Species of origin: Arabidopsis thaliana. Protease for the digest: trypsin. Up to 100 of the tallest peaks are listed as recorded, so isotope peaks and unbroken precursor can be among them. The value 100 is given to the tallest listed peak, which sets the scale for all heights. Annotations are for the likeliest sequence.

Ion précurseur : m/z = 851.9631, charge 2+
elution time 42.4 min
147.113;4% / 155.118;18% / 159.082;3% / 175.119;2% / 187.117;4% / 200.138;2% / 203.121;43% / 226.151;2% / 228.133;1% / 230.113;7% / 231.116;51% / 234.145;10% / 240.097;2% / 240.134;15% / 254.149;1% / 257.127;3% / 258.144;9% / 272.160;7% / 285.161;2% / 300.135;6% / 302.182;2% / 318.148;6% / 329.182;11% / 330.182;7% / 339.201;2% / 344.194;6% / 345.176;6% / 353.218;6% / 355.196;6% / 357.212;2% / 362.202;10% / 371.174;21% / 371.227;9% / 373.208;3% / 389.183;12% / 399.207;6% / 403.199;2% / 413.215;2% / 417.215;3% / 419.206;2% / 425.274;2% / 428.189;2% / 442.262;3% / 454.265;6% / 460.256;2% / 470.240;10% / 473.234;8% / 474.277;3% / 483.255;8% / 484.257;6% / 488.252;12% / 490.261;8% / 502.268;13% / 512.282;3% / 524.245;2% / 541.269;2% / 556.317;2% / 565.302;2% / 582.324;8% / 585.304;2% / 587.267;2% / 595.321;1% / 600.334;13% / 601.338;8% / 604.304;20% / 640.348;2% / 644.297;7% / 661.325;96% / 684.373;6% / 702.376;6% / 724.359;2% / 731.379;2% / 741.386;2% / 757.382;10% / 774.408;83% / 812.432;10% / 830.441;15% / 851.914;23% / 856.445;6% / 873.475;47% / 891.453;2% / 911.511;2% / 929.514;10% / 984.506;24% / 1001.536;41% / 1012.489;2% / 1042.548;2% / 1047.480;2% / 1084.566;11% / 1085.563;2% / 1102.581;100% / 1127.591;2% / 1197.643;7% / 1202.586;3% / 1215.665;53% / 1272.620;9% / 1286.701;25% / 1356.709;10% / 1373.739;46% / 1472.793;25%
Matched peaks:
y(1) 147.113
y(2) 234.145
y(3) 362.202
y(4) 490.261
y(5) 604.304
y(6) 661.325
y(7) 774.408
y(8) 873.475
y(9) 1001.536
y(10) 1102.581
y(11) 1215.665
y(12) 1286.701
y(13) 1373.739
y(14) 1472.793
b(2) 231.116
b(4) 417.215
b(5) 488.252
b(8) 830.441
b(9) 929.514
y(3)-H2O 344.194
y(3)-NH3 345.176
y(4)-NH3 473.234
y(6)-NH3 644.297
y(7)-NH3 757.382
y(8)-NH3 856.445
y(9)-NH3 984.506
y(10)-H2O 1084.566
y(13)-NH3 1356.709
b(4)-H2O 399.207
b(5)-H2O 470.240
b(7)-H2O 684.373
b(8)-H2O 812.432
a(2) 203.121
a(5) 460.256
int QV-CO 200.138
int QV 228.133
int TQ 230.113
int VSA-H2O 240.134
int SAL-H2O 254.149
int VSA 258.144
int SAL 272.160
int MVS-H2O 300.135
int MVS 318.148
int TQV 329.182
int VSAL 371.227
int SALT 373.208
int MVSA 389.183
int IGNQ 413.215
int GNQQ 428.189
int LTQV 442.262
y(10)-H2O M+1 1085.563
Sequence: VMVSALTQVIGNQQSK
Probability: 99%
Precursor error: +1.9 ppm
Cleavages seen: 14 of 15
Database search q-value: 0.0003
Observed mass: 1701.912 Da
Order taken from the database: V1-M2